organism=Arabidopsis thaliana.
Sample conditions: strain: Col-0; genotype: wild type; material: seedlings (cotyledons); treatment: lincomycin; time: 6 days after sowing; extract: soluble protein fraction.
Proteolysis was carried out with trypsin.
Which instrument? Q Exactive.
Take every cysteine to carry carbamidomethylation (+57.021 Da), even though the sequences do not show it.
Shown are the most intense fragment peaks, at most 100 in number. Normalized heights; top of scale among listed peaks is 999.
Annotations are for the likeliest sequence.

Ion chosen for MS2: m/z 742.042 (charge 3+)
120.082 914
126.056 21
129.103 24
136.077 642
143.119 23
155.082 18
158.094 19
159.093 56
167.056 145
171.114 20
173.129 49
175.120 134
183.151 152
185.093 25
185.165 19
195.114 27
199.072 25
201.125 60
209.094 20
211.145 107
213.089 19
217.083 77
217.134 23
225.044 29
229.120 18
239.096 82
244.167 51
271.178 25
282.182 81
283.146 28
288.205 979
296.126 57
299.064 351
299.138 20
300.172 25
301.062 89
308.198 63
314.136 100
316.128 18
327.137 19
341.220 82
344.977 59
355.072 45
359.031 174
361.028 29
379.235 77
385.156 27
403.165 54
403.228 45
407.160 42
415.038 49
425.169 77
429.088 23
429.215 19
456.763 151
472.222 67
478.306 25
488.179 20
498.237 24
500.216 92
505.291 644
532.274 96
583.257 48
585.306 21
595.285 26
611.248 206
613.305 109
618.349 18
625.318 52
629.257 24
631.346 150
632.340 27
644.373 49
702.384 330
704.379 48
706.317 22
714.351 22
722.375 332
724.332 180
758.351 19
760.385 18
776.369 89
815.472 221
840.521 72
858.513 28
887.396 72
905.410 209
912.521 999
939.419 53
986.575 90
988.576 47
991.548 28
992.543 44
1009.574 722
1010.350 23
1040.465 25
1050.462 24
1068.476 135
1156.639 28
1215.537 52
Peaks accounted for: 175.12 y1; 288.21 y2; 403.23 y3; 532.27 y4; 631.35 y5; 702.38 y6; 815.47 y7; 912.52 y8; 456.76 y8^2+; 1009.57 y9; 505.29 y9^2+; 1156.64 y10; 314.14 b3; 629.26 b5; 905.41 b7; 1068.48 b8; 1215.54 b9; 158.09 y1-NH3; 271.18 y2-NH3; 992.54 y9-NH3; 209.09 b2-H2O; 296.13 b3-H2O; 425.17 b4-H2O; 611.25 b5-H2O; 724.33 b6-H2O; 887.40 b7-H2O; 1050.46 b8-H2O; 143.12 int(AV-CO); 171.11 int(AV); 183.15 int(PL-CO); 185.09 int(PS); 195.11 int(PP); 199.07 int(SE-H2O); 201.13 int(VE-CO); 211.15 int(PL); 217.08 int(SE); 229.12 int(VE); 282.18 int(PLA); 300.17 int(WL); 308.20 int(PPL); 327.14 int(YY); 379.24 int(PPLA); 385.16 int(SEW-H2O); 403.17 int(SEW); 429.22 int(EWL); 478.31 int(PPLAV); 500.22 int(PSEW); 613.31 int(PSEWL); 776.37 int(PSEWLY); 120.08 imm(F); 136.08 imm(Y); 159.09 imm(W)
Possible identities:
#1 EPSEWLYYFPPLAVEDLR | very high
Mods: none
Chemical formula: C107H150N22O30
Theoretical neutral mass: 2223.0888 Da
Matched intensity: 76%
Cleavages seen: 13 of 17
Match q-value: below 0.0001
Order not fixed by the main ion series: E1-S3, E4-W5, L6-Y7